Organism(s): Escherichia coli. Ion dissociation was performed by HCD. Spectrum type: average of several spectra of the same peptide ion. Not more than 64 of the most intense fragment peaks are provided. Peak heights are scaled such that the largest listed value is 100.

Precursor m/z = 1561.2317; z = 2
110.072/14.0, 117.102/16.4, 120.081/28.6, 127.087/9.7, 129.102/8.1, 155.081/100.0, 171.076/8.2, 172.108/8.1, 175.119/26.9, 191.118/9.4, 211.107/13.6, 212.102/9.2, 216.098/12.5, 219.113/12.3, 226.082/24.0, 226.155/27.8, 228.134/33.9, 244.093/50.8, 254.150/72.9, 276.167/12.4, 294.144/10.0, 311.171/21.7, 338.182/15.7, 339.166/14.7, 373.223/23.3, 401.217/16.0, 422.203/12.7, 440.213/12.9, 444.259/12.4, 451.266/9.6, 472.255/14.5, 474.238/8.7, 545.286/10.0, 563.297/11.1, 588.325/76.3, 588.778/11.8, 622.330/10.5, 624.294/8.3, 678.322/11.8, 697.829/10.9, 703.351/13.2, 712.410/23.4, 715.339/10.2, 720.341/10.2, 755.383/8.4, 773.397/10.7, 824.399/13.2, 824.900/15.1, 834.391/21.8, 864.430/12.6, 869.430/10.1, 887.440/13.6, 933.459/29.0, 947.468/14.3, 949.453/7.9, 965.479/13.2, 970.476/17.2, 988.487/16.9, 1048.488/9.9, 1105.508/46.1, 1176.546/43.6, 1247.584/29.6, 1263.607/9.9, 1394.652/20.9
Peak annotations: 175.119 [y1]; 338.182 [y2]; 451.266 [y3]; 588.325 [y4]; 703.351 [y5]; 834.391 [y6]; 933.459 [y7]; 1048.488 [y8]; 1105.508 [y9]; 1176.546 [y10]; 1247.584 [y11]; 1394.652 [y12]; 824.399 [y15^2]; 228.134 [b2]; 622.330 [b6]; 864.430 [b9]; 965.479 [b10]; 211.107 [b2-NH3]; 947.468 [b10-H2O]; 1263.607 [b13-H3PO4]; 127.087 [int PG-CO]; 155.081 [int PG]; 191.118 [int FA-CO]; 216.098 [int QS]; 219.113 [int FA]; 244.093 [int AGD]; 254.150 [int PGV]; 401.217 [int PGVF]; 472.255 [int PGVFA]; 110.072 [imm H]; 120.081 [imm F]; 824.900 [y15^2 isotope]
Proposed peptide: VQSGIHGNATQTS[+79.9663]IPGVFAAGDVMDHIYR
Certainty: 0.55
Other possibilities: VQSGIHGNATQT[+79.9663]SIPGVFAAGDVMDHIYR - 0.35; VQSGIHGNAT[+79.9663]QTSIPGVFAAGDVMDHIYR - 0.10
Protein match: Thioredoxin reductase (trxB, P0A9P4) | Location: 266-294 | Protein's organism: Escherichia coli